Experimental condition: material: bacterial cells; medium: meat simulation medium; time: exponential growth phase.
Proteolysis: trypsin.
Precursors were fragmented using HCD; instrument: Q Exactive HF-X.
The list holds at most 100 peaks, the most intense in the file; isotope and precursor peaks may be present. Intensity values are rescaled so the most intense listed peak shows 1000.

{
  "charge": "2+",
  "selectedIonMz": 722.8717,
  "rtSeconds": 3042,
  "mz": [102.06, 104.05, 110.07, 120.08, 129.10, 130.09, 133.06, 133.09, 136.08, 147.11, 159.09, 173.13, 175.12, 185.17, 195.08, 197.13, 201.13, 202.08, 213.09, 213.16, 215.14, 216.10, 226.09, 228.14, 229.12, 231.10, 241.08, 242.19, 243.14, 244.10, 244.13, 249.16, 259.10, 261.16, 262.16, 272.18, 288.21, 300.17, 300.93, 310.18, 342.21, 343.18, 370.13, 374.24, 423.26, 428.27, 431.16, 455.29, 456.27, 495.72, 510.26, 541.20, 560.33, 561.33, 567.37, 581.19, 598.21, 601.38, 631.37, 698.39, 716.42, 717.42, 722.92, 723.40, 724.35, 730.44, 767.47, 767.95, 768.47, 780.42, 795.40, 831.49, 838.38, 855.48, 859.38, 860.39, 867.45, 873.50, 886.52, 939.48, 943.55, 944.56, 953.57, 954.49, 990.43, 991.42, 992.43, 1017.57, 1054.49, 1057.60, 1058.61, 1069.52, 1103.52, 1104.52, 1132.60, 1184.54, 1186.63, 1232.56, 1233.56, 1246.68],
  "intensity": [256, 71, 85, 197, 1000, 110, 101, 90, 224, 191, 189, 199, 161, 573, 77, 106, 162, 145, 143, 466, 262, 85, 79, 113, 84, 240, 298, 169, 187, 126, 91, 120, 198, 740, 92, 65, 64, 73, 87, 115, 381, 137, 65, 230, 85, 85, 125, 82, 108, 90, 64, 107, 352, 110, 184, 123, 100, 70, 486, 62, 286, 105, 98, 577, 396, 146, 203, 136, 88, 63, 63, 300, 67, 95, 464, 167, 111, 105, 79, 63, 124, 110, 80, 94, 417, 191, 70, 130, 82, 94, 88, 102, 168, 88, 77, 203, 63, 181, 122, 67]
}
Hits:
1. EEENGGIGVWLKN | 0.90
Modified residues: none | Error: +20.4 ppm | Explained intensity: 25% | Cleavages seen: 9 of 12 | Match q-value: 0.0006 | Precursor neutral mass: 1443.729 Da | Order not fixed by the main ion series: G6-I7, G8-V9
Matched peaks:
ion	m/z
a1	102.06
y1	133.06
imm W	159.09
internal GGI	228.14
a2	231.10
b2-18	241.08
y2-17	244.13
b2	259.10
y2	261.16
y2 M+1	262.16
b3-18	370.13
y3	374.24
internal IGVW	456.27
b5-18	541.20
y4	560.33
y4 M+1	561.33
y6	716.42
y6 M+1	717.42
y8	886.52
y9	943.55
y9 M+1	944.56
y10	1057.60
y10 M+1	1058.61